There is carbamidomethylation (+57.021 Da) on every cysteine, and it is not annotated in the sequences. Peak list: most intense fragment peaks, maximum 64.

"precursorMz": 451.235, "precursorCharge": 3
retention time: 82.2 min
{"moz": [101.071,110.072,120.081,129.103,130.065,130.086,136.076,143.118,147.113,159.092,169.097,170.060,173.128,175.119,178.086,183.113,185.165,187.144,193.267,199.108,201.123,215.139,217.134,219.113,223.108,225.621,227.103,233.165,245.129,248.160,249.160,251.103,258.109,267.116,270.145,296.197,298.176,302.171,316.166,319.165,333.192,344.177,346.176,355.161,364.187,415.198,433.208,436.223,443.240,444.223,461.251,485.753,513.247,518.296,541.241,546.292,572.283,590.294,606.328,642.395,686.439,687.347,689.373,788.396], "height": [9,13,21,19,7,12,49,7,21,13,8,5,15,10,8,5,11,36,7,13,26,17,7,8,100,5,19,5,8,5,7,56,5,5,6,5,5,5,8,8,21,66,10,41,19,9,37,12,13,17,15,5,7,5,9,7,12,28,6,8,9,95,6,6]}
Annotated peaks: 101.071 imm Q | 129.103 y1-H2O | 130.086 y1-NH3 | 136.076 imm Y | 147.113 y1 | 159.092 imm W | 173.128 int LS-CO | 183.113 int LS-H2O | 187.144 int LT-CO | 199.108 int TP | 201.123 int LS | 215.139 int LT | 223.108 a2 | 227.103 int PE | 251.103 b2 | 258.109 int EQ | 302.171 int SLT | 316.166 y2-NH3 | 333.192 y2 | 344.177 y5++ | 346.176 b3-H2O | 355.161 int PEQ | 364.187 b3 | 433.208 b4-H2O | 443.240 y3-H2O | 444.223 y3-NH3 | 461.251 y3 | 485.753 y8-H2O++ | 541.241 int PEQW | 546.292 b5-H2O | 572.283 y4-H2O | 590.294 y4 | 687.347 y5 | 788.396 y6
What it could be:
#1 SYLSLTPEQWK	0.99
Mods: none
Chemical formula: C63H94N14O19
Order taken from the database: S1-Y2, S4-L5

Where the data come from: In terms of species, the sample is from Homo sapiens. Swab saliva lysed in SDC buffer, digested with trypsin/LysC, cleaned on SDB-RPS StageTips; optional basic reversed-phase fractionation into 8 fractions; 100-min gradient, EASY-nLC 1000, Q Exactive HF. The sample: material: saliva; clinical group: healthy; fraction: 6. Fragmentation mode: HCD.